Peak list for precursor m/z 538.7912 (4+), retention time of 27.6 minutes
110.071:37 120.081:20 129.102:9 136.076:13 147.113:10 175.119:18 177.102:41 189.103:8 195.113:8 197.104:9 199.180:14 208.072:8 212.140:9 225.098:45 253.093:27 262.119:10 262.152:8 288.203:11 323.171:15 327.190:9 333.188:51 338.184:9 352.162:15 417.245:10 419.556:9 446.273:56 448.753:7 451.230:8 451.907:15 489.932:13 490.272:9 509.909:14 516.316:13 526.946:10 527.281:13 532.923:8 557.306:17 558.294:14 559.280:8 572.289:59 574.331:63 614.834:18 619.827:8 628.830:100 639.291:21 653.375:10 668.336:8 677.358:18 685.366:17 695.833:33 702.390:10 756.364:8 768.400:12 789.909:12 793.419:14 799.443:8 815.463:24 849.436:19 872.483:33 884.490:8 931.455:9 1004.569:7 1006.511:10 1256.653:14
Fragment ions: 175.119 = y1+; 262.152 = y2+; 333.188 = y3+; 446.273 = y4+; 574.331 = y5+; 702.390 = y6+; 799.443 = y7+; 448.753 = y8++; 253.093 = b2+; 352.162 = b3+; 756.364 = b6+; 1006.511 = b8+; 572.289 = b9++; 1256.653 = b10+; 628.830 = b10++; 419.556 = b10+++; 677.358 = b11++; 451.907 = b11+++; 789.909 = b13++; 526.946 = b13+++; 557.306 = y5-NH3+; 685.366 = y6-NH3+; 619.827 = b10-H2O++; 225.098 = a2+; 195.113 = internal PP; 323.171 = internal PPQ; 451.230 = internal PPQQ; 110.071 = imm(H); 136.076 = imm(Y); 527.281 = b13+++ isotope
Best hit: DHVYLQLHHLPPQQLASR (99%)
Modifications: none; Formula: C97H150N30O26; Calculated monoisotopic mass: 2151.1338 Da; Error: +0.9 ppm; Explained intensity: 60%; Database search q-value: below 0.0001; Order taken from the database: D1-H2, Y4-Q6, L7-H8
Likely interfering peptide: SHLC[Carbamidomethyl]WYDHVEIR [z=3] - 288.203 = y2+; 338.184 = b3+; 417.245 = y3+; 516.316 = y4+; 653.375 = y5+; 768.400 = y6+

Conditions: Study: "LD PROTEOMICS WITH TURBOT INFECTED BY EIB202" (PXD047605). Taxon: Scophthalmus maximus. The sample: material: liver lipid droplets; time: 48 hours post-injection; treatment: PBS injection (control). The peptides come from proteins digested with trypsin. Measured on Q Exactive HF (HCD).